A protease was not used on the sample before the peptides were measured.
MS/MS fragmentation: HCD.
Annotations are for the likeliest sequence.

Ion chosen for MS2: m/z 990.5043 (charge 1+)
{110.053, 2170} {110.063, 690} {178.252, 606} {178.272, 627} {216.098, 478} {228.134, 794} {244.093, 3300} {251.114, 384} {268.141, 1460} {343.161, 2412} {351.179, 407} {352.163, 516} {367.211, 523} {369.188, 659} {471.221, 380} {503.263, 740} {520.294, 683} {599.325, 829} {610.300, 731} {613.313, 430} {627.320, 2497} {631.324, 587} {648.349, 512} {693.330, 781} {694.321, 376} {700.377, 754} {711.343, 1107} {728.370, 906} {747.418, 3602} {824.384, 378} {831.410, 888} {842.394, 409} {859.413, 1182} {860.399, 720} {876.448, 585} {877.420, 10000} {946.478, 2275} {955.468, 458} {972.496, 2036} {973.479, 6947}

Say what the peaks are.
216.098	a2
228.134	int. VQ
244.093	b2
343.161	b3
471.221	b4
503.263	y4-NH3
520.294	y4
599.325	a5
610.300	b5-NH3
627.320	b5
631.324	y5-NH3
648.349	y5
700.377	a6
711.343	b6-NH3
728.370	b6
747.418	y6
831.410	a7
859.413	b7
972.496	parent-H2O
973.479	parent-NH3

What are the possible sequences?
1. NEVQRTML: 0.99

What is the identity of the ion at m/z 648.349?
m/z 648.349 = y5; the last 5 residues (QRTML), charge 1+.

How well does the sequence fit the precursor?
Calc. m/z 990.5037, error +0.6 ppm.

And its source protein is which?
26S proteasome regulatory subunit 7 (PSMC2, P35998), residues 293 to 300.

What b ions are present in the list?
b2, b3, b4, b5, b6 and b7.